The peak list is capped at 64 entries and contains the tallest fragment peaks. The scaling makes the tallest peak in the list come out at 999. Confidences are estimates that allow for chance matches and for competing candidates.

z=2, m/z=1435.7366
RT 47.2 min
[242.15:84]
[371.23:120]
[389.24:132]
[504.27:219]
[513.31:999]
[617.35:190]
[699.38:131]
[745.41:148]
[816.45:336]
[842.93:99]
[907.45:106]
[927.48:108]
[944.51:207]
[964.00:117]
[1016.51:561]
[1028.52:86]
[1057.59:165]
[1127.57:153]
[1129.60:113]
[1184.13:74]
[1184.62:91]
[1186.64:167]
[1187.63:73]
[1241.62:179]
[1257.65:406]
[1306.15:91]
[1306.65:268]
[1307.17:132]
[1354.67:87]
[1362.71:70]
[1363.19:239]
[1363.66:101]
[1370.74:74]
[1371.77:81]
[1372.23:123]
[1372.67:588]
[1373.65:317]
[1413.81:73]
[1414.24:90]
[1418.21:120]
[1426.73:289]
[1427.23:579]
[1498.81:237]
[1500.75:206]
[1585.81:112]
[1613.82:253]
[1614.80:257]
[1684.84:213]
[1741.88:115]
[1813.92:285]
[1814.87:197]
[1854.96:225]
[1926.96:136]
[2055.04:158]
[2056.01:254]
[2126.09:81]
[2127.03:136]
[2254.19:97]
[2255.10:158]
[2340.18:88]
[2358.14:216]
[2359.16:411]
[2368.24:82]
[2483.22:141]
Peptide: RKLDGETTDLQDQIAELQAQIDELK
Certainty: high
Other contenders: none close
Chemical formula: C121H204N34O46; Precursor error: -2.9 ppm; Intensity explained: 77%; Backbone bonds with an ion: 18 of 24; Protein: Myosin-10 (MYH10, P35580); Position in protein: 1058-1082; Species: Homo sapiens; Stretches of unproven order: R1-D4, G5-E6, T7-D9
Explained peaks:
- 242.15: internal LQ
- 371.23: y_3-H2O+
- 389.24: y_3+
- 504.27: y_4+
- 513.31: b_4+
- 617.35: y_5+
- 699.38: b_6+
- 745.41: y_6+
- 816.45: y_7+
- 842.93: b_15++
- 907.45: b_16++
- 927.48: y_8-NH3+
- 944.51: y_8+
- 964.00: b_17++
- 1016.51: b_9+
- 1057.59: y_9+
- 1127.57: b_20++
- 1129.60: b_10+
- 1184.13: b_21++
- 1186.64: y_10+
- 1241.62: b_22++
- 1257.65: b_11+
- 1306.15: b_23++
- 1306.65: b_23++ isotope
- 1354.67: b_12-H2O+
- 1362.71: b_24++
- 1370.74: y_12+
- 1372.67: b_12+
- 1426.73: precursor-H2O++
- 1427.23: precursor-NH3++
- 1498.81: y_13+
- 1500.75: b_13+
- 1585.81: a_14+
- 1613.82: b_14+
- 1684.84: b_15+
- 1741.88: y_15+
- 1813.92: b_16+
- 1854.96: y_16+
- 1926.96: b_17+
- 2055.04: b_18+
- 2126.09: b_19+
- 2340.18: y_21-H2O+
- 2358.14: y_21+
- 2359.16: y_21+ isotope

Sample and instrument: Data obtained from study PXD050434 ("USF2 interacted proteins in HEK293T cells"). The sample material stems from Homo sapiens. Sample conditions: strain: HEK293T; material: cells; genotype: overexpression of GFP-USF2; treatment: GFP-Trap pull-down (bait GFP-USF2); extract: GFP-Trap eluate. Digest: trypsin. Instrument: Orbitrap Exploris 240, HCD.